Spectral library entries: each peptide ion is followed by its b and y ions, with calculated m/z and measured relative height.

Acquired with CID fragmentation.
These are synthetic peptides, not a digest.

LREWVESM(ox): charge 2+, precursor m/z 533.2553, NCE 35
* 166.053; 285 = y1
* 253.085; 714 = y2
* 270.192; 82 = b2
* 382.128; 285 = y3
* 399.235; 61 = b3
* 407.216; 41 = b6++
* 450.732; 184 = b7++
* 476.713; 61 = y7++
* 481.196; 184 = y4
* 585.314; 245 = b4
* 667.276; 41 = y5
* 684.383; 856 = b5
* 796.318; 122 = y6
* 813.425; 999 = b6
* 900.457; 714 = b7

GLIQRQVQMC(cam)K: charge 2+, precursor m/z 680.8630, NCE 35
* 284.197; 30 = b3
* 307.143; 370 = y2
* 333.159; 10 = y5++
* 348.711; 10 = b6++
* 397.188; 10 = y6++
* 398.245; 30 = b7++
* 412.255; 20 = b4
* 438.184; 450 = y3
* 462.275; 110 = b8++
* 475.239; 20 = y7++
* 527.795; 70 = b9++
* 539.268; 120 = y8++
* 566.242; 290 = y4
* 568.357; 200 = b5
* 595.810; 360 = y9++
* 607.810; 50 = b10++
* 652.352; 90 = y10++
* 665.311; 160 = y5
* 696.415; 130 = b6
* 793.370; 90 = y6
* 795.484; 799 = b7
* 923.542; 999 = b8
* 949.471; 170 = y7
* 1054.583; 939 = b9
* 1077.529; 150 = y8
* 1190.613; 30 = y9
* 1214.613; 330 = b10

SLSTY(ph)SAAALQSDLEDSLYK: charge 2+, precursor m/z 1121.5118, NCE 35
* 423.260; 50 = y3
* 510.292; 70 = y4
* 625.319; 130 = y5
* 632.233; 50 = b5
* 691.346; 20 = y12++
* 719.265; 60 = b6
* 726.864; 20 = y13++
* 754.362; 170 = y6
* 762.383; 40 = y14++
* 790.302; 60 = b7
* 861.339; 120 = b8
* 867.446; 130 = y7
* 927.414; 40 = y16++
* 932.376; 220 = b9
* 977.938; 220 = y17++
* 982.473; 230 = y8
* 1021.454; 190 = y18++
* 1045.460; 350 = b10
* 1069.505; 859 = y9
* 1173.519; 170 = b11
* 1197.563; 989 = y10
* 1260.551; 50 = b12
* 1310.647; 999 = y11
* 1375.578; 60 = b13
* 1381.685; 869 = y12
* 1452.722; 460 = y13
* 1488.662; 50 = b14
* 1523.759; 200 = y14
* 1610.791; 210 = y15
* 1617.704; 60 = b15
* 1732.731; 80 = b16
* 1819.763; 20 = b17
* 1853.820; 20 = y16
* 1932.847; 40 = b18

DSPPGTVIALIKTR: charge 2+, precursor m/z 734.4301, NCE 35
* 404.262; 20 = y3
* 517.346; 30 = y4
* 555.241; 10 = b6
* 584.874; 50 = y11++
* 630.430; 30 = y5
* 633.401; 999 = y12++
* 654.309; 20 = b7
* 676.917; 210 = y13++
* 701.467; 80 = y6
* 767.393; 20 = b8
* 814.551; 70 = y7
* 838.430; 20 = b9
* 913.619; 40 = y8
* 951.515; 20 = b10
* 1014.667; 20 = y9
* 1064.599; 10 = b11
* 1071.688; 20 = y10
* 1168.741; 80 = y11

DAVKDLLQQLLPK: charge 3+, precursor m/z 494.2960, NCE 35
* 187.071; 130 = b2
* 244.166; 350 = y2
* 286.140; 70 = b3
* 299.700; 30 = y5++
* 321.676; 10 = b6++
* 357.250; 200 = y3
* 363.729; 410 = y6++
* 378.219; 170 = b7++
* 414.235; 20 = b4
* 420.271; 70 = y7++
* 442.248; 290 = b8++
* 470.334; 210 = y4
* 476.813; 30 = y8++
* 506.277; 90 = b9++
* 562.819; 470 = b10++
* 598.392; 789 = y5
* 619.361; 519 = b11++
* 642.346; 260 = b6
* 647.908; 999 = y11++
* 667.888; 30 = b12++
* 726.451; 370 = y6
* 755.430; 200 = b7
* 883.488; 40 = b8
* 1011.547; 40 = b9
* 1124.631; 30 = b10

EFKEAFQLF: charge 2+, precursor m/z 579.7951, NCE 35
* 166.086; 140 = y1
* 277.118; 40 = b2
* 279.170; 599 = y2
* 376.684; 20 = b6++
* 405.213; 20 = b3
* 407.229; 270 = y3
* 440.714; 20 = b7++
* 441.740; 40 = y7++
* 497.256; 999 = b8++
* 515.274; 40 = y8++
* 534.256; 80 = b4
* 554.297; 260 = y4
* 605.293; 100 = b5
* 625.334; 30 = y5
* 752.361; 120 = b6
* 754.377; 110 = y6
* 880.420; 270 = b7
* 882.472; 130 = y7
* 993.504; 260 = b8
* 1029.540; 10 = y8

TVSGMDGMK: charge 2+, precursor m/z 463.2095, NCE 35
* 201.123; 220 = b2
* 288.155; 20 = b3
* 363.151; 10 = y7++
* 638.264; 40 = y6
* 725.296; 999 = y7

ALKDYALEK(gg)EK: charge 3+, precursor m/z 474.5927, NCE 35
* 147.113; 20 = y1
* 157.115; 60 = b3++
* 185.128; 70 = b2
* 214.629; 10 = b4++
* 259.650; 30 = y3++
* 276.155; 150 = y2
* 296.160; 20 = b5++
* 313.223; 70 = b3
* 324.172; 100 = y4++
* 331.679; 150 = b6++
* 380.714; 569 = y5++
* 388.221; 250 = b7++
* 416.232; 30 = y6++
* 428.250; 60 = b4
* 452.742; 170 = b8++
* 497.764; 70 = y7++
* 518.293; 599 = y3
* 555.277; 110 = y8++
* 573.811; 240 = b9++
* 591.314; 150 = b5
* 619.325; 340 = y9++
* 638.333; 150 = b10++
* 647.336; 999 = y4
* 662.351; 909 = b6
* 675.867; 50 = y10++
* 760.420; 230 = y5
* 775.435; 190 = b7
* 904.477; 50 = b8

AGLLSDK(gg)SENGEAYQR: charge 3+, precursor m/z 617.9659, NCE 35
* 242.150; 110 = b3
* 303.178; 30 = y2
* 355.234; 110 = b4
* 419.196; 40 = y7++
* 442.266; 50 = b5
* 443.735; 20 = b8++
* 466.241; 150 = y3
* 483.717; 30 = y8++
* 508.256; 30 = b9++
* 527.233; 70 = y9++
* 537.278; 270 = y4
* 557.293; 50 = b6
* 565.278; 70 = b10++
* 593.789; 80 = b11++
* 648.302; 80 = y10++
* 658.310; 120 = b12++
* 666.321; 70 = y5
* 693.828; 70 = b13++
* 705.816; 250 = y11++
* 723.342; 140 = y6
* 749.332; 999 = y12++
* 775.360; 30 = b14++
* 799.431; 60 = b7
* 805.874; 270 = y13++
* 837.385; 70 = y7
* 839.389; 30 = b15++
* 862.416; 40 = y14++
* 886.463; 30 = b8
* 890.927; 20 = y15++
* 1015.505; 40 = b9

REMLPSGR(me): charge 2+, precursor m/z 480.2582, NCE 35
* 189.135; 609 = y1
* 215.624; 70 = y4++
* 246.156; 50 = y2
* 272.166; 30 = y5++
* 286.151; 240 = b2
* 314.168; 170 = b5++
* 333.188; 60 = y3
* 357.684; 130 = b6++
* 386.195; 30 = b7++
* 402.208; 130 = y7++
* 417.191; 220 = b3
* 430.241; 699 = y4
* 530.276; 789 = b4
* 543.325; 290 = y5
* 627.328; 60 = b5
* 674.365; 869 = y6
* 714.360; 320 = b6
* 771.382; 999 = b7
* 803.408; 819 = y7

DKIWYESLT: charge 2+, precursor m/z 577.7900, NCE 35
* 233.150; 60 = y2
* 244.129; 140 = b2
* 320.182; 150 = y3
* 357.213; 210 = b3
* 449.224; 380 = y4
* 461.719; 80 = b7++
* 518.261; 519 = b8++
* 520.277; 40 = y8++
* 543.293; 999 = b4
* 612.288; 839 = y5
* 706.356; 599 = b5
* 798.367; 330 = y6
* 835.398; 599 = b6
* 911.451; 270 = y7
* 922.430; 230 = b7
* 1035.515; 859 = b8

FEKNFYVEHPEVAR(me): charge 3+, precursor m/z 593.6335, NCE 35
* 189.135; 30 = y1
* 244.645; 40 = y4++
* 260.172; 20 = y2
* 277.118; 110 = b2
* 293.171; 140 = y5++
* 333.666; 10 = b5++
* 359.240; 80 = y3
* 361.701; 110 = y6++
* 405.213; 50 = b3
* 415.198; 20 = b6++
* 426.222; 40 = y7++
* 464.732; 40 = b7++
* 475.756; 90 = y8++
* 488.283; 140 = y4
* 519.256; 130 = b4
* 529.253; 100 = b8++
* 557.288; 340 = y9++
* 585.336; 999 = y5
* 630.822; 260 = y10++
* 666.325; 50 = b5
* 687.844; 699 = y11++
* 710.830; 10 = b11++
* 722.394; 140 = y6
* 751.891; 649 = y12++
* 760.364; 20 = b12++
* 795.883; 50 = b13++
* 816.412; 80 = y13++
* 829.388; 40 = b6
* 851.437; 80 = y7
* 928.456; 50 = b7
* 950.505; 50 = y8
* 1057.499; 130 = b8
* 1113.569; 10 = y9
* 1194.558; 50 = b9